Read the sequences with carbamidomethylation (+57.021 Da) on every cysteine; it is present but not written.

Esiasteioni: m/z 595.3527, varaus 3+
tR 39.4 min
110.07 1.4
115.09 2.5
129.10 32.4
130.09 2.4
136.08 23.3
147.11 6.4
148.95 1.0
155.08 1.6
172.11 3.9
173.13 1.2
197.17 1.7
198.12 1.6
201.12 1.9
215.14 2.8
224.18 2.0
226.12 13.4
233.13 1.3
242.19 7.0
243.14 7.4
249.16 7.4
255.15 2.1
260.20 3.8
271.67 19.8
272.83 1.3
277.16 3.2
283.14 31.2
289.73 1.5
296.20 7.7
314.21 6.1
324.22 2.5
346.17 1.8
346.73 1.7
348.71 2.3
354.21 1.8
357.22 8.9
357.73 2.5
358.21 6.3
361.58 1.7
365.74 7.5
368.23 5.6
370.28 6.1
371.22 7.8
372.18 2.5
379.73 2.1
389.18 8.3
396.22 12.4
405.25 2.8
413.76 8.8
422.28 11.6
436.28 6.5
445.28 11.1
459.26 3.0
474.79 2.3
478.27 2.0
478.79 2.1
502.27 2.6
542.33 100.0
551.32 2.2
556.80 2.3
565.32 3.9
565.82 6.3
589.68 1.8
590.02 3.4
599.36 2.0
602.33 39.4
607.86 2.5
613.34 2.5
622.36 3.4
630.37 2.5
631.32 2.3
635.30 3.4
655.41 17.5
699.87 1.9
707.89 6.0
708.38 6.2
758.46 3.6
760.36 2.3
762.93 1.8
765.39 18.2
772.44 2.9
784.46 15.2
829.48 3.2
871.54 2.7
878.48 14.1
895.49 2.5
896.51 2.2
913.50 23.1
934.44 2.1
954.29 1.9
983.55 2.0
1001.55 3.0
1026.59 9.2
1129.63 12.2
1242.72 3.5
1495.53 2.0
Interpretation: KLKPQYLEELPGQLK - 0.99
Modified residues: none
Elemental formula: C83H138N20O23
Explained intensity: 66%
Bonds covered: 10 of 14
Order not shown by the fragments: K1-L2, P4-Y6, G12-Q13
Matched peaks:
129.10,y1-18
130.09,y1-17
136.08,Y immonium
147.11,y1
155.08,internal PG
198.12,internal PQ-28
215.14,internal LE-28
224.18,b2-18
226.12,internal PQ
242.19,b2
243.14,internal LE
249.16,internal YL-28
260.20,y2
271.67,y5^2+
277.16,internal YL
283.14,internal PGQ
370.28,b3
372.18,internal LEE
379.73,b6^2+
389.18,internal PQY
396.22,internal LPGQ
436.28,b7^2+
445.28,y4
502.27,internal PQYL
542.33,y5
556.80,b9-17^2+
565.32,b9^2+
589.68,precursor-17^3+
590.02,precursor-17^3+ isotope
613.34,b10-17^2+
631.32,internal PQYLE
655.41,y6
707.89,y12^2+
708.38,y12^2+ isotope
758.46,b6
760.36,internal PQYLEE
762.93,b13^2+
784.46,y7
871.54,b7
895.49,y8-18
913.50,y8
983.55,b8-17
1026.59,y9
1129.63,b9
1242.72,b10

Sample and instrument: Species: Homo sapiens. Fragmentation = HCD.